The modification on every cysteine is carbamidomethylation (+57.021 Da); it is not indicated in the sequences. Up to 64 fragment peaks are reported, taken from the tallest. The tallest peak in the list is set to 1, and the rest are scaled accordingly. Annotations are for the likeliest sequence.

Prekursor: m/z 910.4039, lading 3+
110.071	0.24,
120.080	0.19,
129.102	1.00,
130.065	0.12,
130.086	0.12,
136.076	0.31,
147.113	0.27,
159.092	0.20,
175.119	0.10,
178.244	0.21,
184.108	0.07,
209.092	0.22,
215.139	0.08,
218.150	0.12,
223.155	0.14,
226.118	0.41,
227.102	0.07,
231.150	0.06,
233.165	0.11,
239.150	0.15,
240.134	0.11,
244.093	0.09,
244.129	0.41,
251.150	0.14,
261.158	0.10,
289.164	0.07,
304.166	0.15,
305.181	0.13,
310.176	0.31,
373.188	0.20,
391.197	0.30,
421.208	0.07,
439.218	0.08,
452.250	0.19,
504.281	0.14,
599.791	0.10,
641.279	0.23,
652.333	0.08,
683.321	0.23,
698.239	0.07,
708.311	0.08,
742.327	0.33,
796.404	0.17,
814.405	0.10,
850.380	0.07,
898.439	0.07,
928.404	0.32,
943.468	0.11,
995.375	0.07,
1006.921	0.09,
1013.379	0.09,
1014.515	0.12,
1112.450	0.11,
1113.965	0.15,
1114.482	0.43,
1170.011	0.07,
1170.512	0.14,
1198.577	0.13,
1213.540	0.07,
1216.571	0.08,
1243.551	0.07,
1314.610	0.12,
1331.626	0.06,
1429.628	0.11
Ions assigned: [(147.113, "y1"), (310.176, "y2"), (439.218, "y3"), (641.279, "y5"), (742.327, "y6"), (928.404, "y7"), (1114.482, "y8"), (1213.540, "y9"), (1314.610, "y10"), (1429.628, "y11"), (1170.011, "y19++"), (1243.551, "y20++"), (244.129, "b2"), (391.197, "b3"), (504.281, "b4"), (708.311, "b12++"), (129.102, "y1-H2O"), (130.086, "y1-NH3"), (421.208, "y3-H2O"), (226.118, "b2-H2O"), (227.102, "b2-NH3"), (373.188, "b3-H2O"), (233.165, "FI-CO internal"), (244.093, "EN internal"), (261.158, "FI internal"), (110.071, "immonium H"), (120.080, "immonium F"), (136.076, "immonium Y"), (159.092, "immonium W"), (1170.512, "y19++ isotope")]
Suggested sequence: DKFIVDDENSHDTVWWTSDEYK
Assignment confidence: 99%
Modified residues: none
Elemental formula: C122H169N29O43
Theoretical neutral mass: 2728.1929 Da
Error: -1.1 ppm
Backbone bonds with an ion: 13 of 21
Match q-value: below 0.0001
Source protein: Phosphoenolpyruvate carboxykinase (ATP) (pckA, A0A2D3L7E1)
Protein positions: 66-87
Protein's organism: Prevotella intermedia
Stretches of unproven order: D1-K2, V5-H11, S18-D19

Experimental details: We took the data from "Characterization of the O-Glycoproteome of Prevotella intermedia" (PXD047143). In terms of species, the sample is from Prevotella intermedia ATCC 25611 = DSM 20706. Recorded for this sample: strain: ATCC 25611. Cleaved with trypsin. Instrument | Orbitrap Fusion Lumos.